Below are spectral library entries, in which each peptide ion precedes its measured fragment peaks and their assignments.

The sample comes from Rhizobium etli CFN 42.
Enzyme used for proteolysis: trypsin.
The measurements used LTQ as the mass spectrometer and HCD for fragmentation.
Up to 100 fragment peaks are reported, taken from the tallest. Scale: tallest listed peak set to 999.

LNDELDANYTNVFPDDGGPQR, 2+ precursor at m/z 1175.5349
841.381=999 (y8)
988.450=699 (y9)
514.274=424 (y5)
1302.610=339 (y12)
178.267=279
1201.562=251 (y11)
271.141=215
629.301=208 (y6)
1465.672=179 (y13)
1087.519=179 (y10)
1579.715=144 (y14)
472.205=138 (b4)
178.257=105
175.119=100 (y1)
1434.699=94
1534.730=91
1650.758=82 (y15)
343.161=77 (b3)
359.121=75 (int(NDE))
1765.776=75 (y16)
1377.177=75
455.177=67 (b4-NH3)
530.268=65
1048.458=63 (b9)
1499.215=62
228.135=59 (b2)
129.111=54
245.077=52 (int(DE))
1348.643=52
1260.620=51
918.422=50
358.162=49 (int(DEL))
1362.616=49 (b12)
700.316=49 (b6)
1146.521=48
384.225=48
143.082=48
230.077=48 (int(ND))
868.369=44 (b8-NH3)
1708.826=43
1347.644=42
690.301=42
789.370=41
1569.738=41
744.329=40 (y7)
200.103=39
1346.631=39
1297.164=38
473.248=36
585.290=36 (b5)
587.231=35
400.231=35 (y3)
658.268=34
1261.143=34
342.178=34
1017.478=33
356.230=33
824.359=33 (y8-NH3)
970.439=31 (y9-H2O)
557.296=31 (a5)
682.304=31 (b6-H2O)
1019.483=31
1534.228=30
1376.677=30
367.199=29
444.210=28 (a4)
998.432=28
641.241=28
1562.704=27 (y14-NH3)
1345.594=27 (b12-NH3)
841.287=20
1031.433=18 (b9-NH3)
1285.586=18 (y12-NH3)
1447.662=18 (y13-H2O)
455.262=17
850.362=17
885.392=17 (b8)
214.156=17
1114.469=16
1626.790=16
256.167=16
727.301=16 (y7-NH3)
1434.193=16
924.452=16
683.294=16 (b6-NH3)
438.236=16
514.317=15
457.254=15 (y4)
1521.758=15
1154.019=15
1748.758=15 (y16-NH3)
1246.532=15 (b11-NH3)
473.187=14 (int(DELD))
1448.637=14 (y13-NH3)
1490.208=14
1498.712=14
296.162=14
243.145=14
935.372=14
1184.532=14 (y11-NH3)
ID confidence: firm, 99%

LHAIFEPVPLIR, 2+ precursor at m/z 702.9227
1154.696=999 (y10)
251.151=716 (b2)
322.188=703 (b3)
970.575=678 (y8)
1083.660=483 (y9)
694.464=442 (y6)
129.111=358
631.307=316
823.506=220 (y7)
217.138=217
921.453=215
1164.554=183
234.124=175
728.339=164
829.387=144
636.319=140
646.382=140 (y11^2)
635.317=137
175.120=133 (y1)
166.062=128
435.273=127 (b4)
223.156=124 (a2)
749.404=120
1107.533=120
920.450=120
748.401=84
418.294=83
159.092=83
685.407=81
711.385=80 (b6)
485.252=79
209.104=74 (int(HA))
110.072=73 (H immonium)
178.266=72
120.081=72 (F immonium)
245.133=67
407.278=64 (a4)
498.341=62 (y4)
155.082=61
582.341=56 (b5)
513.211=55
598.300=53
172.116=52
245.169=52
481.315=49 (y4-NH3)
304.178=46 (b3-H2O)
329.194=45
1101.648=45
1118.542=43
988.517=40
1163.549=39
350.184=39
864.431=38
1003.516=38
341.163=37
1261.609=37
1117.538=34
136.076=33
600.278=32
630.806=31
469.257=30 (int(HAIF))
948.573=30
863.426=29
467.205=28
128.297=28
219.133=27
1106.531=27
672.318=27
671.315=26
1090.650=25
262.196=24
201.088=23
178.134=23
595.276=23
261.164=22
165.103=22
115.087=21
554.345=21 (a5)
651.374=21
1033.528=21
1019.612=21
1120.487=21
409.221=21
785.512=20
517.364=20
288.176=20
1002.510=20
258.110=19
398.184=19
961.483=19
545.757=19
683.391=19 (a6)
308.107=19
907.507=18 (b8)
390.207=18
314.171=18
1032.532=18
338.183=18
936.385=17
499.301=17
ID confidence: firm, 99%

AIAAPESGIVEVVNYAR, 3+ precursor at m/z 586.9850
850.444=999 (y7)
622.332=893 (y5)
157.134=784 (a2)
129.111=751
523.264=730 (y4)
721.401=703 (y6)
949.512=697 (y8)
256.166=507 (b3)
185.129=421 (b2)
178.266=397
120.081=375
1206.651=339 (y11)
829.517=299
175.119=292 (y1)
716.877=286 (y13^2)
697.352=263 (b8)
742.409=246
227.103=244 (int(PE))
484.242=235 (int(PESGI))
810.437=227 (b9)
136.076=200 (Y immonium)
229.119=192 (int(VE))
741.406=192
409.221=181 (y3)
456.247=180
201.124=174 (int(VE-CO))
1119.619=172 (y10)
712.354=170
545.282=165
423.188=160
344.238=155
811.430=152
728.469=148
339.212=142
757.460=141
626.315=138
327.203=136 (b4)
583.310=132 (int(PESGIV))
615.386=123
183.113=121
404.242=120
1038.547=120 (b11)
314.135=118 (int(PES))
371.157=117 (int(PESG))
686.423=115
516.316=114
178.256=112
199.108=106 (int(PE-CO))
199.181=99
1059.660=98
246.158=91 (y2)
832.434=91 (y7-H2O)
169.134=87
143.118=87 (int(GI-CO))
338.208=84
159.077=83
243.135=82
215.140=81
477.787=80
1335.689=80 (y12)
909.507=78 (b10)
1062.591=76 (y9)
371.708=74
197.129=70
299.209=69 (a4)
231.154=69
555.275=69
287.216=68
110.072=66
245.170=66
187.145=64
707.876=63 (y13-H2O^2)
173.129=63
342.185=61
187.072=61
311.217=61
371.210=61
506.239=60 (y4-NH3)
986.460=60
725.386=59
487.283=59
734.393=59
416.223=58
857.422=58
787.435=58
542.298=57
159.092=57
231.118=57
835.408=55
211.145=55
171.114=54 (int(GI))
474.240=54
893.468=53
870.544=53
477.287=52
728.380=52
342.223=52
227.176=51
369.178=50 (int(AAPE))
833.426=50
ID confidence: firm, 99%